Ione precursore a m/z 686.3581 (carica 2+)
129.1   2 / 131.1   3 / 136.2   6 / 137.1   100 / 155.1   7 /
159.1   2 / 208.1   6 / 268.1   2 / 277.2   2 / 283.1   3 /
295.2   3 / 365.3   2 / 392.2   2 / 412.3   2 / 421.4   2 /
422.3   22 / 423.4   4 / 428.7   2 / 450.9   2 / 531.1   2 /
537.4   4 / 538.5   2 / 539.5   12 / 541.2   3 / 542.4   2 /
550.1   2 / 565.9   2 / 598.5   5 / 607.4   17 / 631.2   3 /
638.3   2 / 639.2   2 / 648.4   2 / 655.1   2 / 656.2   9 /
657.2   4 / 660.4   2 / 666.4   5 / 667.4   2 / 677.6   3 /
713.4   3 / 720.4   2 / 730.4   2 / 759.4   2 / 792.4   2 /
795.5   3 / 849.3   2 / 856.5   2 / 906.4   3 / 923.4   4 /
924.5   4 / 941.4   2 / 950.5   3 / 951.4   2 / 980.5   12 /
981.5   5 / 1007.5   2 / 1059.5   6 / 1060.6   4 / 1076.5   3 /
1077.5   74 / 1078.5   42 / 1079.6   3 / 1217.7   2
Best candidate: SAK(+8.01)PGQEEDGPLK(+8.01)
Conf.: firm
PTMs: a heavy SILAC label on K3 and a heavy SILAC label on K13
Error: +0.3 ppm
Bond coverage: 10 of 12
Protein match: Transcription initiation factor TFIID subunit 6 (TAF6, P49848)
Position in protein: 167-179
Organism: Homo sapiens
Observed mass: 1370.702 Da
Order not shown by the fragments: S1-A2, P11-L12
Fragment annotation:
* 131.1 = a2
* 137.1 = y1-18
* 155.1 = y1
* 159.1 = b2
* 277.2 = b3-18
* 295.2 = b3
* 365.3 = y3
* 392.2 = b4
* 422.3 = y4
* 423.4 = y4 isotope
* 537.4 = y5
* 538.5 = y5 isotope
* 539.5 = y10^2
* 607.4 = y11^2
* 648.4 = y6-18
* 666.4 = y6
* 667.4 = y6 isotope
* 795.5 = y7
* 906.4 = y8-17
* 923.4 = y8
* 950.5 = b9
* 951.4 = b9 isotope
* 980.5 = y9
* 981.5 = y9 isotope
* 1007.5 = b10
* 1059.5 = y10-18
* 1076.5 = a11
* 1077.5 = y10
* 1078.5 = y10 isotope

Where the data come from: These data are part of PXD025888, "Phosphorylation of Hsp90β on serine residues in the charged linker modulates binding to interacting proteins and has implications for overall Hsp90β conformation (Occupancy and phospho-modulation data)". Sample organism: Homo sapiens. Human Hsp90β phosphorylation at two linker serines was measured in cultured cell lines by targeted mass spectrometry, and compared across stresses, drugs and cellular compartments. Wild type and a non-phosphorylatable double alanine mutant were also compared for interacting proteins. Analysis was carried out on Orbitrap Fusion. Fragment tolerance: 0.5 m/z.